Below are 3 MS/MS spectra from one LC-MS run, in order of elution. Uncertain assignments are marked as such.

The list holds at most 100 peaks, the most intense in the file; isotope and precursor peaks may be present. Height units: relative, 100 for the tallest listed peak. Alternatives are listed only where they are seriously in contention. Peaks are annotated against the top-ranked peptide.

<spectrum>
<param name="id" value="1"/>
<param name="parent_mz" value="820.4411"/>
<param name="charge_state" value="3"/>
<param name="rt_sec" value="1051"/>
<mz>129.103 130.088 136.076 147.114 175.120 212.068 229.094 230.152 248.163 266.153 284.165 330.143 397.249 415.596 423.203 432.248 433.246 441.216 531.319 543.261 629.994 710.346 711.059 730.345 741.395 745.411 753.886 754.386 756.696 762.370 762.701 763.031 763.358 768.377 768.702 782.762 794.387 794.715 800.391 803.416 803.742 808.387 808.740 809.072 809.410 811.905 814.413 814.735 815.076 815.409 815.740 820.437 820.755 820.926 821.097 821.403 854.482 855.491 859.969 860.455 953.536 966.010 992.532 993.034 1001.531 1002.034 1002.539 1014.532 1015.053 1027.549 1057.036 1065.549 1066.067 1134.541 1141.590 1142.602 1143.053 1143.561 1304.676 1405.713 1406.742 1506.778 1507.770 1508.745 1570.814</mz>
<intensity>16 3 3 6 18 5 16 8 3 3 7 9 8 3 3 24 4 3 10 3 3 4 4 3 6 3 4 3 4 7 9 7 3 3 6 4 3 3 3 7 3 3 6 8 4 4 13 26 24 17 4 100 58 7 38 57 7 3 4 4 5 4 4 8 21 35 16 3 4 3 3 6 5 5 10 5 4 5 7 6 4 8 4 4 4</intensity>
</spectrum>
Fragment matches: y1-H2O at 129.103 | y1-NH3 at 130.088 | immonium Y at 136.076 | y1 at 147.114 | b2-NH3 at 212.068 | b2 at 229.094 | y2-H2O at 230.152 | y2 at 248.163 | int(PSV-H2O) at 266.153 | int(PSV) at 284.165 | b3 at 330.143 | int(PSVI) at 397.249 | y4 at 432.248 | b4-NH3 at 441.216 | y5 at 531.319 | b7 at 741.395 | y7 at 745.411 | y14^2 at 753.886 | y14^2+i at 754.386 | y15^2 at 803.416 | precursor^3 at 820.437 | b8 at 854.482 | b8+i at 855.491 | y16^2 at 859.969 | b9 at 953.536 | y19-H2O^2 at 992.532 | y19-NH3^2 at 993.034 | y19^2 at 1001.531 | y19^2+i at 1002.034 | y19^2+2i at 1002.539 | b19^2 at 1014.532 | y10 at 1027.549 | y11 at 1141.590 | y11+i at 1142.602 | y12 at 1304.676 | y13 at 1405.713 | y14 at 1506.778 | y14+i at 1507.770
Potential peptides:
#1 NNTKPSVIVTTYNN[Ammonia-loss]GKVDVPSTK (0.50)
#2 NNTKPSVIVTTYN[Ammonia-loss]NGKVDVPSTK (0.25)
#3 another sequence or form (0.25)
The doubt is over which residue is modified.

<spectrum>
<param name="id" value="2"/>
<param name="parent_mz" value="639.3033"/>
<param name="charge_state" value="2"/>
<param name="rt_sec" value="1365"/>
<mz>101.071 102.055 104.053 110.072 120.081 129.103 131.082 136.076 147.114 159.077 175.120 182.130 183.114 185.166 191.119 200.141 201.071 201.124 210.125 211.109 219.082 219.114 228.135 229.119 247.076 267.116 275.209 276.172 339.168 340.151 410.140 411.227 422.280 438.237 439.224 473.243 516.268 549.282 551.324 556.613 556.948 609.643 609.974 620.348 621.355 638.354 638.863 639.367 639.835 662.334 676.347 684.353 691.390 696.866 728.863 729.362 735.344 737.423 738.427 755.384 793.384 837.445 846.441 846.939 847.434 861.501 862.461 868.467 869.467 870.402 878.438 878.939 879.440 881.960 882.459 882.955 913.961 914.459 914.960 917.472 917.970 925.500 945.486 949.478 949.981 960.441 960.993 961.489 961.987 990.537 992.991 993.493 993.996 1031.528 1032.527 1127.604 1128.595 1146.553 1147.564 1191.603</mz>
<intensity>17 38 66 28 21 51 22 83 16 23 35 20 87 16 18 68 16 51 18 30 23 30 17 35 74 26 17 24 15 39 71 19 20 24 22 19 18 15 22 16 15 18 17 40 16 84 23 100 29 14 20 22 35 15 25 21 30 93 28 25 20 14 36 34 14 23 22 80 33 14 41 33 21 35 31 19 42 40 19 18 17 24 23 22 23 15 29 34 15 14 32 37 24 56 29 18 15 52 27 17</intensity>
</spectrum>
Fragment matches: immonium E at 102.055 | immonium M at 104.053 | immonium F at 120.081 | y1-H2O at 129.103 | immonium Y at 136.076 | y1 at 147.114 | a2 at 219.082 | b2 at 247.076 | y2 at 275.209 | b3 at 410.140 | y3 at 422.280 | y8^2 at 516.268 | y4 at 551.324 | y5-H2O at 620.348 | y5-H2O+i at 621.355 | y6 at 737.423 | y6+i at 738.427 | y7 at 868.467 | y7+i at 869.467 | y8 at 1031.528 | y8+i at 1032.527 | y9 at 1146.553 | y9+i at 1147.564
Potential peptides:
#1 MDYMVSEFKK (0.99)
Mods: none; Molecular formula: C57H88N12O17S2; Monoisotopic mass: 1276.5832 Da; Species: Acididesulfobacillus acetoxydans; Residues whose order the peaks leave open: V5-S6

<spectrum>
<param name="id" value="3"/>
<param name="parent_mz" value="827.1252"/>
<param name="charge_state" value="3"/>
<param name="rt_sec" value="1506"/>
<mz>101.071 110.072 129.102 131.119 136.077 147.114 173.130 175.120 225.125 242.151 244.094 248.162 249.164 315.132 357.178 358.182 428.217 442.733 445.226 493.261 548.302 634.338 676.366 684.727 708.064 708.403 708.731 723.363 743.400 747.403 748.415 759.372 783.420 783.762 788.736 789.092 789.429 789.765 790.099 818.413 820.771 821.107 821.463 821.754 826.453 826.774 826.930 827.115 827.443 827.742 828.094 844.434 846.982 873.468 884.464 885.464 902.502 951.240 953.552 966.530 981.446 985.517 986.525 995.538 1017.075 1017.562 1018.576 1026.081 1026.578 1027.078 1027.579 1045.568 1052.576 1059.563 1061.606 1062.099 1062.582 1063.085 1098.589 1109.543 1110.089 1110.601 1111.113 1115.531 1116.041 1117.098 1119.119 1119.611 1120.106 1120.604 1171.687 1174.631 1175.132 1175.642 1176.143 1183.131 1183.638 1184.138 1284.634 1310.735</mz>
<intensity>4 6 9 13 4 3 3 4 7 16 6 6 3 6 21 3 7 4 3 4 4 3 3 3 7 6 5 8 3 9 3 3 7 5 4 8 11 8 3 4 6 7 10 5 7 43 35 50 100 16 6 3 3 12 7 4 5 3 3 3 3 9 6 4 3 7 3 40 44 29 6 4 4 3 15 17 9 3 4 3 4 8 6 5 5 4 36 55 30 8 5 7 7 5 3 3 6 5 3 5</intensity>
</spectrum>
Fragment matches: immonium Q at 101.071 | immonium H at 110.072 | y1-H2O at 129.102 | immonium Y at 136.077 | y1 at 147.114 | b2-NH3 at 225.125 | b2 at 242.151 | int(QD) at 244.094 | y2 at 248.162 | int(QDA) at 315.132 | b3 at 357.178 | b3+i at 358.182 | b4 at 428.217 | y8^2 at 442.733 | y9^2 at 493.261 | y5 at 548.302 | b11^2 at 634.338 | y6 at 676.366 | y19^3 at 708.064 | y19^3+i at 708.403 | y7 at 747.403 | y21^3 at 789.092 | y21^3+i at 789.429 | y21^3+2i at 789.765 | y21^3+3i at 790.099 | precursor-H2O^3 at 820.771 | precursor-H2O^3+i at 821.107 | y8 at 884.464 | y8+i at 885.464 | y9 at 985.517 | y9+i at 986.525 | y18-H2O^2 at 1017.075 | y18-NH3^2 at 1017.562 | y18^2 at 1026.081 | y18^2+i at 1026.578 | y18^2+2i at 1027.078 | y18^2+3i at 1027.579 | y19-H2O^2 at 1052.576 | y19^2 at 1061.606 | y19^2+i at 1062.099 | y10 at 1098.589 | y20-H2O^2 at 1110.089 | y20-NH3^2 at 1110.601 | y20^2 at 1119.119 | y20^2+i at 1119.611 | y20^2+2i at 1120.106 | y20^2+3i at 1120.604 | y21-NH3^2 at 1174.631 | y21-NH3^2+i at 1175.132 | y21-NH3^2+2i at 1175.642 | y21-NH3^2+3i at 1176.143 | y21^2 at 1183.131 | y21^2+i at 1183.638 | y21^2+2i at 1184.138
Potential peptides:
#1 IQDAPVYRPLNILTHAQTAQTK isolated at M+1 (0.80)
#2 IQDAPVYRPLN[Deamidated]ILTHAQTAQTK (0.10)
Either deamidation, or the instrument picked a heavier isotope.
Species: Acididesulfobacillus acetoxydans

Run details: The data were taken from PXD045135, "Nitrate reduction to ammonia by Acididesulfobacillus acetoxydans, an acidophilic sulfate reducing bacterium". Sample species: Acididesulfobacillus acetoxydans. The sample: strain: DSM 29876; material: cells; medium: anoxic basal medium with glycerol and yeast extract; time: mid-exponential phase; treatment: nitrate as electron acceptor (20 mM nitrate). Protein digestion was performed with trypsin. Instrument: Orbitrap Exploris 480, HCD.